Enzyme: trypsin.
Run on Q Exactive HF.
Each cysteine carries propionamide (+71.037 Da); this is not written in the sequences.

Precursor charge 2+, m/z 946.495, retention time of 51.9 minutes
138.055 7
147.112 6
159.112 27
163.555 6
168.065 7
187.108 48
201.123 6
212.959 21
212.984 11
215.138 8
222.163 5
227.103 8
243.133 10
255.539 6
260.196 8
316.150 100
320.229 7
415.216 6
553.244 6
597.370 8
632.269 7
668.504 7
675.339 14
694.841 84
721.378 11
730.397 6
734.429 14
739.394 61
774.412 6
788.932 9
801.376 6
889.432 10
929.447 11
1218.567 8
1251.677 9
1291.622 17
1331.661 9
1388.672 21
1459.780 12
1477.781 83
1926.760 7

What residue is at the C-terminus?
The residue is lysine (K).

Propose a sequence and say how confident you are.
SVEVPEEFQIHSHLLK
How sure: 99%

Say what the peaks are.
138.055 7 unknown
147.112 6 y1
159.112 27 a2
163.555 6 unknown
168.065 7 unknown
187.108 48 b2
201.123 6 unknown
212.959 21 unknown
212.984 11 unknown
215.138 8 unknown
222.163 5 unknown
227.103 8 internal PE
243.133 10 unknown
255.539 6 unknown
260.196 8 y2
316.150 100 b3
320.229 7 unknown
415.216 6 b4
553.244 6 unknown
597.370 8 y5
632.269 7 unknown
668.504 7 unknown
675.339 14 unknown
694.841 84 unknown
721.378 11 unknown
730.397 6 y12-18^2+
734.429 14 y6
739.394 61 y12^2+
774.412 6 unknown
788.932 9 y13^2+
801.376 6 unknown
889.432 10 unknown
929.447 11 unknown
1218.567 8 unknown
1251.677 9 y10
1291.622 17 unknown
1331.661 9 unknown
1388.672 21 unknown
1459.780 12 y12-18
1477.781 83 y12
1926.760 7 unknown

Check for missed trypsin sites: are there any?
Missed sites: 0.

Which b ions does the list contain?
b2, b3 and b4.

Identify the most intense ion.
The identity of the m/z 316.150 peak is b3: the first 3 residues (SVE), charge 1+.

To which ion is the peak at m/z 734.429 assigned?
The peak at m/z 734.429 belongs to y6, i.e. the last 6 residues (HSHLLK), charge 1+.